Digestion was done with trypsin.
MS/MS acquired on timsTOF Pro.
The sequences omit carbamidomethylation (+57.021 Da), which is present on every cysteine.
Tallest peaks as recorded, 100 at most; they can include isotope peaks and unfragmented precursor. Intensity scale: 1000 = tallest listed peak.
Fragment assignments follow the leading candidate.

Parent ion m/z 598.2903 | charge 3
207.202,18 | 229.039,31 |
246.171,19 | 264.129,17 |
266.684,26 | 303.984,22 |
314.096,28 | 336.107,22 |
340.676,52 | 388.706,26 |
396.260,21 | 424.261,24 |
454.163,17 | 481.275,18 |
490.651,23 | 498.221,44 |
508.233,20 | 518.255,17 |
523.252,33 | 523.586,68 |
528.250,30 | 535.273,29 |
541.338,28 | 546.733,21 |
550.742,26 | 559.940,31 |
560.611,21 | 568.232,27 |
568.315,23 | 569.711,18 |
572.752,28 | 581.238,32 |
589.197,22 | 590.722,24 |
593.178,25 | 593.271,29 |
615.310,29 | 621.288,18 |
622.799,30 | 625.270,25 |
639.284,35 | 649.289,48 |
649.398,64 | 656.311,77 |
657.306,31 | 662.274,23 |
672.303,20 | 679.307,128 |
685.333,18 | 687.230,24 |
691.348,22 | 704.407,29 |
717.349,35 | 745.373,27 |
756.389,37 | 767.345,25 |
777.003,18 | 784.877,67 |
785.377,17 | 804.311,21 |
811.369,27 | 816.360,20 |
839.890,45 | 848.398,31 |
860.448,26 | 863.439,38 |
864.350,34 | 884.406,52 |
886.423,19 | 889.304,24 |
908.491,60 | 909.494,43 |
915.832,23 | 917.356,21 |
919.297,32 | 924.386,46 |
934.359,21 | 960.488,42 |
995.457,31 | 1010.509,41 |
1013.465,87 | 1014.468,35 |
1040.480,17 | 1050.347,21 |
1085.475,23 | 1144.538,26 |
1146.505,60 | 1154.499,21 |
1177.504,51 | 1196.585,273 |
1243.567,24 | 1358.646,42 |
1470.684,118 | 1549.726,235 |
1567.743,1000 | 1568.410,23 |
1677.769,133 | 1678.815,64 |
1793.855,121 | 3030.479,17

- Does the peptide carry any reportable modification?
  No, nothing to report.

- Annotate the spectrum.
  528.25 y4
656.31 y5
884.41 y7
1013.47 y8
572.75 y9²⁺
1243.57 y10
679.31 y11²⁺
1470.68 y12
1567.74 y13
523.25 y13³⁺
848.40 y14²⁺
745.37 b13²⁺
639.28 y5-NH3
995.46 y8-H2O
498.22 y8-H2O²⁺
1549.73 y13-H2O
1677.77 y14-H2O
1678.82 y14-NH3
839.89 y14-NH3²⁺
1014.47 y8 iso1

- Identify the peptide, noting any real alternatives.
  PQPLNVMEEVQHSER
Probability: 99%
Not ruled out: none close